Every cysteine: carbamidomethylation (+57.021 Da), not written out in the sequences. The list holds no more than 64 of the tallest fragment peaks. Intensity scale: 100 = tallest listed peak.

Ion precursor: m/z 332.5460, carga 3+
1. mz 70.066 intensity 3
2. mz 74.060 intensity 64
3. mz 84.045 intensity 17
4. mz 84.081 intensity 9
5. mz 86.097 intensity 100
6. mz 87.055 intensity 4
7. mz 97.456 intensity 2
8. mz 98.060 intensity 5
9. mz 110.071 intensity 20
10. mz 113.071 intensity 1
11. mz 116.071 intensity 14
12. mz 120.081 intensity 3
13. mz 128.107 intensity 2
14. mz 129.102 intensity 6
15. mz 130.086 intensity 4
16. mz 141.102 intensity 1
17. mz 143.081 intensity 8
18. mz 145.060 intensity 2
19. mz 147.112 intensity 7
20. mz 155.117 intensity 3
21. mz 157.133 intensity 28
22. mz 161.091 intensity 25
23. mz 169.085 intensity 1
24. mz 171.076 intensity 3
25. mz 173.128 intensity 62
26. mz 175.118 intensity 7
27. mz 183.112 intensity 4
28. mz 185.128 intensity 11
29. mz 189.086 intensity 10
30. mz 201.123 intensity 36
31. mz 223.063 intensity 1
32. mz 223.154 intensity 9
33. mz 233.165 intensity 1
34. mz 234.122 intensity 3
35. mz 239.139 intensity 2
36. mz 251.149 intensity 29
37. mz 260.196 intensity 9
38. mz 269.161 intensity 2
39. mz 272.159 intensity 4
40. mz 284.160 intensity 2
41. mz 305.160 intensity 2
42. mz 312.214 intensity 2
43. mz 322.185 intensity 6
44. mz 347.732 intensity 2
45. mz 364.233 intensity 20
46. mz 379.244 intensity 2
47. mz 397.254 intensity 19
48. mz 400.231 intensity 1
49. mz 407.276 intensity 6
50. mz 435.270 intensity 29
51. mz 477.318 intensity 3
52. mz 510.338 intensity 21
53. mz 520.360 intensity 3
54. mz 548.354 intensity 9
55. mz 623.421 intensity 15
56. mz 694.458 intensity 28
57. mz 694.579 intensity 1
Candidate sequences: {"TSLAILHLK": 0.99}
Modified residues: none; Elemental formula: C46H82N12O12; Theoretical neutral mass: 994.6175 Da; Error: -1.3 ppm; Share of listed intensity explained: 84%; Backbone bonds with an ion: 7 of 8
Peak identities: y_1 147.112, y_1++ 74.060, y_2 260.196, y_3 397.254, y_4 510.338, y_5 623.421, y_5++ 312.214, y_6 694.458, y_6++ 347.732, b_2 189.086, y_1-H2O 129.102, y_1-NH3 130.086, y_3-H2O 379.244, b_2-H2O 171.076, b_3-H2O 284.160, a_2 161.091, int(LA-CO) 157.133, int(SL-CO) 173.128, int(SL-H2O) 183.112, int(LA) 185.128, int(SL) 201.123, int(LH-CO) 223.154, int(LH) 251.149, int(SLA) 272.159, int(ILH) 364.233, int(AILH) 435.270, int(ILHL) 477.318, imm K-NH3 84.081, imm L/I 86.097, imm H 110.071

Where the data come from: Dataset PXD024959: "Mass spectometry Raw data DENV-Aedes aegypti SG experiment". Species listed for the study: Aedes aegypti and Dengue virus. DENV2 virions grown in C6/36 cells, sucrose-gradient purified, incubated 1 h at 30 °C with or without salivary gland extract, re-purified, heat inactivated, precipitated, trypsin digested; LC-MS/MS on Orbitrap; Mascot/Scaffold search. The digesting enzyme was trypsin.